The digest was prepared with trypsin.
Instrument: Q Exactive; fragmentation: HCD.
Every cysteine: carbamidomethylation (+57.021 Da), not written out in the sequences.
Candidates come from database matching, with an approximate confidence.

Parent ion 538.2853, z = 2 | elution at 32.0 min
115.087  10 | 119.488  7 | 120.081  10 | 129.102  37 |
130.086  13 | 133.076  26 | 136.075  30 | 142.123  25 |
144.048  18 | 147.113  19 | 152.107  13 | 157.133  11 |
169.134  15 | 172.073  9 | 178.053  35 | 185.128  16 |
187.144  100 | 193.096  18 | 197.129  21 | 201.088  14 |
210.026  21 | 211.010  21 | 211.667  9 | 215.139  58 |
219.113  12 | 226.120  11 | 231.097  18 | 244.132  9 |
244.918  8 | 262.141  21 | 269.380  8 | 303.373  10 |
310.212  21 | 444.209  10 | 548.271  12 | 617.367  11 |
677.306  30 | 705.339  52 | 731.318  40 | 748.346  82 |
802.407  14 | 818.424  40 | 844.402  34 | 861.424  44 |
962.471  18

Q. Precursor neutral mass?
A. 1074.556 Da, the result of (m/z minus 1.00728) times 2.

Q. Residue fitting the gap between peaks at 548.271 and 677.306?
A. The match is glutamate (E): gap 129.035, residue mass 129.043.

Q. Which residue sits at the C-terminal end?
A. It is lysine (K).

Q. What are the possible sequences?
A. LTIAEER[Deamidated]DK - 90%

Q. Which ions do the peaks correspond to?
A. 129.102 [y1-H2O], 130.086 [y1-NH3], 147.113 [y1], 157.133 [int IA-CO], 185.128 [int IA], 187.144 [a2], 197.129 [b2-H2O], 201.088 [int AE], 215.139 [b2], 244.132 [y2-H2O], 262.141 [y2], 310.212 [b3-H2O], 548.271 [y4], 677.306 [y5], 731.318 [y6-NH3], 748.346 [y6], 844.402 [y7-NH3], 861.424 [y7], 962.471 [y8]

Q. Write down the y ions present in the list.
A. y1, y2, y4, y5, y6, y7 and y8.